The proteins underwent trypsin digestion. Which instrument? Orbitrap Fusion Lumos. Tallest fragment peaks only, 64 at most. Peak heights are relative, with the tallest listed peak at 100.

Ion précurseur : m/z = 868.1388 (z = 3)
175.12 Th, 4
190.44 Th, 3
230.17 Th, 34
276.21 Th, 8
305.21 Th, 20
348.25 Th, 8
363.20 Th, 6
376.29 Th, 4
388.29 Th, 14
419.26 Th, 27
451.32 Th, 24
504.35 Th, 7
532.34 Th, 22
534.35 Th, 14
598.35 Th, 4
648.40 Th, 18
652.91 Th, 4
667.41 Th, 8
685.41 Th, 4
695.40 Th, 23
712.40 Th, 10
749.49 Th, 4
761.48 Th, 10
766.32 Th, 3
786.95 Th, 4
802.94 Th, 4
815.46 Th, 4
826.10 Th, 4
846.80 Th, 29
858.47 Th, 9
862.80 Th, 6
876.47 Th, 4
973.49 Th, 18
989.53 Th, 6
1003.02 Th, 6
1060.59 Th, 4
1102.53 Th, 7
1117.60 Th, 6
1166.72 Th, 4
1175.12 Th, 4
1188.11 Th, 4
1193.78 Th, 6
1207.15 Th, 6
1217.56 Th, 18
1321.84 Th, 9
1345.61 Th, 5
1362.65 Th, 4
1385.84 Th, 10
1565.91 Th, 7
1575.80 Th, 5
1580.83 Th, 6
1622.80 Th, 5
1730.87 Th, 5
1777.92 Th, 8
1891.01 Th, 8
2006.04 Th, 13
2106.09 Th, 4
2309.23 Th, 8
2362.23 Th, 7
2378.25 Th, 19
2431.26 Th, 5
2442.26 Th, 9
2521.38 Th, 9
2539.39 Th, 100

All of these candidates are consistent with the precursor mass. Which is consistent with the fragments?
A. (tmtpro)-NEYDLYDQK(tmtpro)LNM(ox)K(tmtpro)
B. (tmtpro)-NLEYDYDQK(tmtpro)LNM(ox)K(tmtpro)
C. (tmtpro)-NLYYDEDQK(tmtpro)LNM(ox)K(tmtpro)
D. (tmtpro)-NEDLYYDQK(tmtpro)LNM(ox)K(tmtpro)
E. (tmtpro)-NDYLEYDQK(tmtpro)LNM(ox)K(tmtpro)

C, that is, (tmtpro)-NLYYDEDQK(tmtpro)LNM(ox)K(tmtpro).

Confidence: 0.99
Ion assignments: 846.80 (p-CH4SO+++) | 419.26 (b1) | 451.32 (y1) | 695.40 (b3) | 532.34 (b2) | 305.21 (intact tag) | 648.40 (y3-CH4SO) | 1217.56 (b7) | 973.49 (b5) | 534.35 (y2-CH4SO) | 712.40 (y3) | 1385.84 (y6) | 761.48 (y4-CH4SO) | 1321.84 (y6-CH4SO) | 858.47 (b4) | 667.41 (a3) | 1891.01 (b10) | 1777.92 (b9) | 1102.53 (b6) | 504.35 (a2) | 1565.91 (y8-CH4SO) | 1193.78 (y5-CH4SO) | 1003.02 (b11++) | 1345.61 (b8) | 598.35 (y2) | 815.46 (y8++)